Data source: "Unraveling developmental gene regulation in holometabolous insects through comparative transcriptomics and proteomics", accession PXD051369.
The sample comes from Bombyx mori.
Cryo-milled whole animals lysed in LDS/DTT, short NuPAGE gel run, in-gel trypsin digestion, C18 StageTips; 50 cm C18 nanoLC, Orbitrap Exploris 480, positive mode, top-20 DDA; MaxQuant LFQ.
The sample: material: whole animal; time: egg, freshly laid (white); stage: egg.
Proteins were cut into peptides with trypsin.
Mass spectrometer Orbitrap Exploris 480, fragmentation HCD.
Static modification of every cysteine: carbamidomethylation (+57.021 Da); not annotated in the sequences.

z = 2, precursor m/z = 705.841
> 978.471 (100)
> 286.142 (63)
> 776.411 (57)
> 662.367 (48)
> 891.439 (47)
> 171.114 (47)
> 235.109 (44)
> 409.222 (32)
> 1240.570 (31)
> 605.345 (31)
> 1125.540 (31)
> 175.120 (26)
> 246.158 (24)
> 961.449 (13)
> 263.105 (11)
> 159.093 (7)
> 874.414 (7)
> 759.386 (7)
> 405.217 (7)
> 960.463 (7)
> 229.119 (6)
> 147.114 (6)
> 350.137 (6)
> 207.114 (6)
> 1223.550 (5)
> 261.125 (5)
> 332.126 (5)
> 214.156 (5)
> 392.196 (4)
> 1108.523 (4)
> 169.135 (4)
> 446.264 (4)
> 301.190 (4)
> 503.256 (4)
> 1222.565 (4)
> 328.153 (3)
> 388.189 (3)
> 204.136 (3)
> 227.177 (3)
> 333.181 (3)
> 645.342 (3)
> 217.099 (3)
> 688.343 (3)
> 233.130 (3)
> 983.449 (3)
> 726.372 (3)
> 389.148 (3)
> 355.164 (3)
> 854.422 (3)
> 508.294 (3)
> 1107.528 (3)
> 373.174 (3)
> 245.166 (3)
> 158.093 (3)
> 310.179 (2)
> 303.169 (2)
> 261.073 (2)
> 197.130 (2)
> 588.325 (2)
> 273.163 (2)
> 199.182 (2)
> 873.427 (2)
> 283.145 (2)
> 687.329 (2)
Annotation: 175.120 [y1 +R], 246.158 [y2 +A], 409.222 [y3 +Y], 508.294 [y4 +V], 605.345 [y5 +P], 662.367 [y6 +G], 776.411 [y7 +N], 891.439 [y8 +D], 978.471 [y9 +S], 1125.540 [y10 +F], 1240.570 [y11 +D], 171.114 [b2 +GL], 286.142 [b3 +D], 158.093 [y1-NH3], 392.196 [y3-NH3], 645.342 [y6-NH3], 759.386 [y7-NH3], 873.427 [y8-H2O], 874.414 [y8-NH3], 960.463 [y9-H2O], 961.449 [y9-NH3], 1107.528 [y10-H2O], 1108.523 [y10-NH3], 1222.565 [y11-H2O], 1223.550 [y11-NH3], 169.135 [internal PV-CO], 197.130 [internal PV], 207.114 [internal FS-CO], 217.099 [internal FS-H2O], 229.119 [internal LD], 235.109 [internal FS], 263.105 [internal DF], 332.126 [internal DFS-H2O], 350.137 [internal DFS]
Best hit: GLDFSDNGPVYAR
Probability correct: 99%
Other candidates: none in contention
Modifications: none
Theoretical neutral mass: 1409.6575 Da
Matched intensity: 87%
Stretches of unproven order: G1-L2